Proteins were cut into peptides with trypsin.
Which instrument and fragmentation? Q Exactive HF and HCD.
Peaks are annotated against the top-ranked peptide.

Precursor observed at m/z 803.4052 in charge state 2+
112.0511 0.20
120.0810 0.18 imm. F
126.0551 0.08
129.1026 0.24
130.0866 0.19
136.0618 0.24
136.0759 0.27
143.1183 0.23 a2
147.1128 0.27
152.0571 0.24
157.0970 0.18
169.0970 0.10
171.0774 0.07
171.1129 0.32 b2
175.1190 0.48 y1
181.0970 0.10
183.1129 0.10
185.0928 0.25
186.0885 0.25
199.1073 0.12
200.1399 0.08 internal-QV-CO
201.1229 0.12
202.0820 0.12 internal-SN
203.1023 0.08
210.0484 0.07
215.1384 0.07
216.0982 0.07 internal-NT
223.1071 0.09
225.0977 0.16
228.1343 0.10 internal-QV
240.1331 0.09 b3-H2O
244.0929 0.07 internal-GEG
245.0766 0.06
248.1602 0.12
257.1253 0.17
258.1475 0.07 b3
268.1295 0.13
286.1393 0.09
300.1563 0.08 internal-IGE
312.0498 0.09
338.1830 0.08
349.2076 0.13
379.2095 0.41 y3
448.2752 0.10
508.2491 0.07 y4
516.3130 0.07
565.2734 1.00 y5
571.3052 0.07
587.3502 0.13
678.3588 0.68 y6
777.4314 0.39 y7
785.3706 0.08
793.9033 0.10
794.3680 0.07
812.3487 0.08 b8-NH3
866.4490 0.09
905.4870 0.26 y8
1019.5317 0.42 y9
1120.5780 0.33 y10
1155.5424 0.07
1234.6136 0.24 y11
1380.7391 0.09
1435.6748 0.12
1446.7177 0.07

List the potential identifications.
{"VASNNTNQVIGEGFR": "very strong"}

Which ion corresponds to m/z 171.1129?
At m/z 171.1129: b2, corresponding to the first 2 residues (VA), charge 1+.

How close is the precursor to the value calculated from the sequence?
The calculated m/z equals 803.4026; accordingly, the error equals +3.2 ppm.

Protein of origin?
Restriction endonuclease (CELE_F58F9.3, Q20990, Caenorhabditis elegans), residues 156 to 170.